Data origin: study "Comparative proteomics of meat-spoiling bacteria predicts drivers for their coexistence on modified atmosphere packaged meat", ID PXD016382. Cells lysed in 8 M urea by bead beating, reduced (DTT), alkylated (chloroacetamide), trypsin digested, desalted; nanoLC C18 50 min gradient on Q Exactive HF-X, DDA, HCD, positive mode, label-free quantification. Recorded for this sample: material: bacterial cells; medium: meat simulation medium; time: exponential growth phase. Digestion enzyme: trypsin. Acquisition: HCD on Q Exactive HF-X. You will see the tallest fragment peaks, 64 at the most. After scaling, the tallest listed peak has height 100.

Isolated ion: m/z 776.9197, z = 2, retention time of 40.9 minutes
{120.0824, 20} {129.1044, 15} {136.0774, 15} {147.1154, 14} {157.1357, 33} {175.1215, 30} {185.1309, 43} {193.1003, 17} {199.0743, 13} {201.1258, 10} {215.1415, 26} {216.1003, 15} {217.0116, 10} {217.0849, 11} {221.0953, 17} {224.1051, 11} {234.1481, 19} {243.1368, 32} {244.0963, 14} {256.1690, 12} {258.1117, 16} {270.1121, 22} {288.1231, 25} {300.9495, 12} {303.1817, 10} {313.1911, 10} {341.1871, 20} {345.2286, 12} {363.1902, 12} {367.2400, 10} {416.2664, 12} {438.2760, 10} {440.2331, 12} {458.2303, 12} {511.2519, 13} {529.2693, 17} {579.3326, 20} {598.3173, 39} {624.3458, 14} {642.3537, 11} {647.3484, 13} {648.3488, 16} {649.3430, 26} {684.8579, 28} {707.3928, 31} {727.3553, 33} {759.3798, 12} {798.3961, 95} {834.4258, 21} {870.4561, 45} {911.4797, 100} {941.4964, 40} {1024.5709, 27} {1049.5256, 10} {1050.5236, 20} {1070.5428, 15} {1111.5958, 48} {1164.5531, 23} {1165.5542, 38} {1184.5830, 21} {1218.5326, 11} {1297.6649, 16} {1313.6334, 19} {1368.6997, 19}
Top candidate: IAAGTMYGATENLLK
Confidence in the match: 90%
Runners-up: n/a
PTMs: none; Intensity explained: 14%; Cleavages seen: 4 of 14; Protein match: PadR family transcriptional regulator (RAK27_14760, A0AAW9K9W4); Location: 43-57; Precursor neutral mass: 1551.825 Da; Order not fixed by the main ion series: I1-A2, T5-L14
Peak identities: {"129.1044": "y1-H2O", "136.0774": "imm. Y", "147.1154": "y1", "157.1357": "a2", "185.1309": "b2", "256.1690": "b3", "313.1911": "b4", "684.8579": "y13++", "1297.6649": "y12", "1368.6997": "y13"}